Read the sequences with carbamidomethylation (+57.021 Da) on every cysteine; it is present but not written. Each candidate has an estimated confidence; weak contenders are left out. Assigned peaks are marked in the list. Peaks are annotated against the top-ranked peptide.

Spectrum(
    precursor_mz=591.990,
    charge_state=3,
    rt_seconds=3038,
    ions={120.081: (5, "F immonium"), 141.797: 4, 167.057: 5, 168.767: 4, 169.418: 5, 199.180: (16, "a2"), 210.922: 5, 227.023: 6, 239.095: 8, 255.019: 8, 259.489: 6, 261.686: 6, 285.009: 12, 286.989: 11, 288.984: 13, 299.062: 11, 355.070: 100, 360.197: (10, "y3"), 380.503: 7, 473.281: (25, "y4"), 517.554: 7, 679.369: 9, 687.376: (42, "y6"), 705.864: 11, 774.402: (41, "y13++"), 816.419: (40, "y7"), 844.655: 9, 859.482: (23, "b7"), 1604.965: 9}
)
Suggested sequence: LLFRNTNVEDVLNAR (probable, 90%)
Mods: none
Monoisotopic mass: 1772.9533 Da
Matched intensity: 44%
Protein: Coiled-coil domain-containing protein 43 (CCDC43, Q96MW1)
Location: 163-177
Species: Homo sapiens
Order not shown by the fragments: F3-N7, D10-V11, N13-R15

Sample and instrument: Sample species: Homo sapiens. Digest: trypsin. Fragmented using HCD.